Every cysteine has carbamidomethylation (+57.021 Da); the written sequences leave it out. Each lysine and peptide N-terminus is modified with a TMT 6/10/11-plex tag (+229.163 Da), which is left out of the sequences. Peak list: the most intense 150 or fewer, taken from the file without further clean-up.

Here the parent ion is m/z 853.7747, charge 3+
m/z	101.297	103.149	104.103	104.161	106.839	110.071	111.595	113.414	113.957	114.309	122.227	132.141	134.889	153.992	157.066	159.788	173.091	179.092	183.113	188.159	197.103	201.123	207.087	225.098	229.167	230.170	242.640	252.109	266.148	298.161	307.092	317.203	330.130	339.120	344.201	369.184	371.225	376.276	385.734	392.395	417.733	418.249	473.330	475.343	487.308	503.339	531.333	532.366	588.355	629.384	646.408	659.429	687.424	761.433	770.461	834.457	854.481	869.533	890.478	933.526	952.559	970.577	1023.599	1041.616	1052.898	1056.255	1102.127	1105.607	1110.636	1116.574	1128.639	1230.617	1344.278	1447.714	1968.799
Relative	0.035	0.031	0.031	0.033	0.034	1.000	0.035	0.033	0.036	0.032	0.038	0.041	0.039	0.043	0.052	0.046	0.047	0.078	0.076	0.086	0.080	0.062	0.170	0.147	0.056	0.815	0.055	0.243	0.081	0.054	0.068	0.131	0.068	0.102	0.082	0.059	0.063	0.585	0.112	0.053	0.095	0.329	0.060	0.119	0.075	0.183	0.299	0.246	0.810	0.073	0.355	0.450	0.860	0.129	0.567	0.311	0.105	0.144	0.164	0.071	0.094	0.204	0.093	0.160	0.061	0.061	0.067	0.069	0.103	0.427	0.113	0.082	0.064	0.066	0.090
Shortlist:
#1 STIGVM(+15.99)VTASHNPEEDNGVK [99%]
Mass error: -1.1 ppm | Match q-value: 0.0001 | Protein: Phosphoacetylglucosamine mutase (PGM3, O95394) | Residues the ladder does not order: T8-A9, S10-H11, P13-E14
Assigned peaks:
m/z 376.276: y1
m/z 475.343: y2
m/z 532.366: y3
m/z 646.408: y4
m/z 761.433: y5
m/z 890.478: y6
m/z 1116.574: y8
m/z 1230.617: y9
m/z 317.203: b1
m/z 418.249: b2
m/z 531.333: b3
m/z 588.355: b4
m/z 687.424: b5
m/z 834.457: b6
m/z 933.526: b7
m/z 1105.607: b9
m/z 629.384: y4-NH3
m/z 770.461: b6-CH4SO
m/z 869.533: b7-CH4SO
m/z 970.577: b8-CH4SO
m/z 1041.616: b9-CH4SO
m/z 1128.639: b10-CH4SO
m/z 503.339: a3
m/z 659.429: a5
m/z 173.091: internal TA
m/z 183.113: internal VT-H2O
m/z 197.103: internal SH-CO
m/z 201.123: internal VT
m/z 207.087: internal SH-H2O
m/z 225.098: internal SH
m/z 252.109: internal HN
m/z 110.071: Imm-H
m/z 230.170: whole tag

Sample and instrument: The sample was taken from Homo sapiens. Experimental condition: material: secretome (cell culture supernatant). The proteins underwent trypsin digestion. Measurements were performed with Q Exactive as the instrument.